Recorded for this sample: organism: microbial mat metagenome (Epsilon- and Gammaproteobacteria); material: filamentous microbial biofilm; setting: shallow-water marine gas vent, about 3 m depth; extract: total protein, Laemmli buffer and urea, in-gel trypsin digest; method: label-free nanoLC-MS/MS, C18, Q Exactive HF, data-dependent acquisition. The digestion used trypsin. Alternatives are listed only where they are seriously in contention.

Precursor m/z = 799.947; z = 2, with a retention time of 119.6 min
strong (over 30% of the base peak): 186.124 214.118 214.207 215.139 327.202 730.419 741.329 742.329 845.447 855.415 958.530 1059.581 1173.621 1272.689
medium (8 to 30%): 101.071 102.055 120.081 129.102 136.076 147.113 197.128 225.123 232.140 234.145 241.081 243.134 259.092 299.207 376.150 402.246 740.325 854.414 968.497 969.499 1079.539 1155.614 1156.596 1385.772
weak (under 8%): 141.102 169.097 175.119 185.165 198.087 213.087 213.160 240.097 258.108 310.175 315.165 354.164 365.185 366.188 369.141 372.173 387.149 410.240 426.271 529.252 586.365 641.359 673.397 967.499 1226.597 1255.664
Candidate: NVLVNTLN(deam)GSALAVGR
ID confidence: 99%
Close rivals: none found
Mods: deamidation on N8
Molecular formula: C68H119N21O23
Bond coverage: 12 of 15
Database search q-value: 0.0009
Observed mass: 1597.879 Da
Fragment matches:
327.202 → b3+
845.447 → y9+
1173.621 → y12+
214.118 → b2+
730.419 → y8+
186.124 → a2+
958.530 → y10+
1272.689 → y13+
215.139 → TL internal
1059.581 → y11+
197.128 → TL-H2O internal
232.140 → y2+
1385.772 → y14+
1156.596 → y12-NH3+
402.246 → y4+
1155.614 → y12-H2O+
299.207 → a3+
426.271 → b4+
175.119 → y1+
213.160 → VL internal
185.165 → VL-CO internal
310.175 → b3-NH3+
673.397 → y7+
641.359 → b6+
1255.664 → y13-NH3+
586.365 → y6+
315.165 → VNT internal